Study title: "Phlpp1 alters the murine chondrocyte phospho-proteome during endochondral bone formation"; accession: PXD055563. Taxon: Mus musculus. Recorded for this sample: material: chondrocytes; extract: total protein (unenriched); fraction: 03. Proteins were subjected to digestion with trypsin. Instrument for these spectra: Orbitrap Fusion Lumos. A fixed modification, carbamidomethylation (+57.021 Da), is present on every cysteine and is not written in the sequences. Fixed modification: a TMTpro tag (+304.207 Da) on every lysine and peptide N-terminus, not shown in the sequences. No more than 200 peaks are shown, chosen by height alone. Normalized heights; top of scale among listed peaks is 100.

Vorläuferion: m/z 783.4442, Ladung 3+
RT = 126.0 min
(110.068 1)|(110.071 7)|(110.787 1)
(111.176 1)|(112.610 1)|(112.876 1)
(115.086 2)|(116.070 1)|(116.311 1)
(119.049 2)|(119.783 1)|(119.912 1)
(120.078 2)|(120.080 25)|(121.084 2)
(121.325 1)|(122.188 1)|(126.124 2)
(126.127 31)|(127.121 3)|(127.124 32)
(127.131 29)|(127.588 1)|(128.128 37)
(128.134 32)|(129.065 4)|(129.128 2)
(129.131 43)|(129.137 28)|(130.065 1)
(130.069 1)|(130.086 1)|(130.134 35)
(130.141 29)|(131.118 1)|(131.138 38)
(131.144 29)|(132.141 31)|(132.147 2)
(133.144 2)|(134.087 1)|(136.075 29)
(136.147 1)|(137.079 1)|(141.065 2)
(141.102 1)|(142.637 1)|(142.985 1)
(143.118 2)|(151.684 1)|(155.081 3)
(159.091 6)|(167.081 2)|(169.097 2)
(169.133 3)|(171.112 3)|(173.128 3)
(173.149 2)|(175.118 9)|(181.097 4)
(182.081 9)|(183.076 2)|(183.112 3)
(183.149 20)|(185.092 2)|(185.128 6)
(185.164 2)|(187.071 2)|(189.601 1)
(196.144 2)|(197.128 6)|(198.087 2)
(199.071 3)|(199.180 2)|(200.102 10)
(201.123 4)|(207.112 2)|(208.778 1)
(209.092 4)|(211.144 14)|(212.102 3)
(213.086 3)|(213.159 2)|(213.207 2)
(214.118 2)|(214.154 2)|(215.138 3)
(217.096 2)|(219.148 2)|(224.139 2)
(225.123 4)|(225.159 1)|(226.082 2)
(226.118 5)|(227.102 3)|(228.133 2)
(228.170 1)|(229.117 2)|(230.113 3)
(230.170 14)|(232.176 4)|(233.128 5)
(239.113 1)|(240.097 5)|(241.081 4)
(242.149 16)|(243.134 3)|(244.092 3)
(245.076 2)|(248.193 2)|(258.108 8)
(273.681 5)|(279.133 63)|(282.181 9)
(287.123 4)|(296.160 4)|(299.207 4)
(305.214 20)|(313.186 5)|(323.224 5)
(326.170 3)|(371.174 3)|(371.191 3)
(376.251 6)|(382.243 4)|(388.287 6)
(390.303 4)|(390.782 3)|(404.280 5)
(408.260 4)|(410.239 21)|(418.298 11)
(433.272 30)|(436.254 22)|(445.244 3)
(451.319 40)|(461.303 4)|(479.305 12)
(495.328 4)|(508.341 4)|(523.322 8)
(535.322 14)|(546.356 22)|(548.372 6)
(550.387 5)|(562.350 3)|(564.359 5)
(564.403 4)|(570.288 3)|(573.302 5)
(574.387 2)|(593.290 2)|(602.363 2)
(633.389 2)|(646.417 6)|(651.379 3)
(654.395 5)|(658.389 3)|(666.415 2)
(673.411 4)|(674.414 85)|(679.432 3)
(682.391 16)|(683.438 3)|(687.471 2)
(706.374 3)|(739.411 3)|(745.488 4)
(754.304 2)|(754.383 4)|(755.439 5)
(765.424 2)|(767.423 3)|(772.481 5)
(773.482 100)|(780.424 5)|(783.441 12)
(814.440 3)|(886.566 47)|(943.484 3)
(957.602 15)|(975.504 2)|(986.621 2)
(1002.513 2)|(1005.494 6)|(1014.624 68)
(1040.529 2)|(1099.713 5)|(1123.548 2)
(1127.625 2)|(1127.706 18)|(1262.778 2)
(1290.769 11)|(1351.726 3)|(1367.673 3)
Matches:
#1 QLQVLAGIYPIAQIQEPY | 99%
Molecular formula: C104[13C]7H175N23[15N]2O30; Theoretical neutral mass: 2347.3112 Da; Precursor error: -0.2 ppm; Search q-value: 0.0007; Termini: one end was not made by the enzyme
Annotation:
- 126.12: reporter ion
- 126.13: reporter ion
- 127.12: reporter ion
- 127.12: reporter ion
- 127.13: reporter ion
- 128.13: reporter ion
- 128.13: reporter ion
- 129.07: internal AG
- 129.13: reporter ion
- 129.13: reporter ion
- 129.14: reporter ion
- 130.13: reporter ion
- 130.14: reporter ion
- 131.14: reporter ion
- 131.14: reporter ion
- 132.14: reporter ion
- 132.15: reporter ion
- 133.14: reporter ion
- 136.08: imm Y
- 137.08: imm Y+i
- 143.12: internal GI-CO
- 171.11: internal GI
- 182.08: y1
- 183.15: internal PI-CO
- 185.13: internal LA
- 185.16: internal VL-CO
- 200.10: internal AQ
- 209.09: internal EP-H2O
- 211.14: internal PI
- 213.16: internal VL
- 214.15: internal LQ-CO
- 227.10: internal EP
- 228.13: internal QV
- 230.11: internal QE-CO
- 240.10: internal QE-H2O
- 242.15: internal LQ
- 258.11: internal QE
- 279.13: y2
- 282.18: internal PIA
- 305.21: whole tag
- 313.19: internal IAQ
- 371.19: internal IQE
- 410.24: internal PIAQ
- 433.27: b1
- 445.24: internal YPIA
- 523.32: internal PIAQI
- 546.36: b2
- 646.42: a3
- 651.38: internal PIAQIQ
- 674.41: b3
- 745.49: a4
- 773.48: b4
- 783.44: parent(3+)
- 886.57: b5
- 943.48: y8-H2O
- 957.60: b6
- 1014.62: b7
- 1040.53: y9-H2O
- 1099.71: a8
- 1127.71: b8
- 1262.78: a9
- 1290.77: b9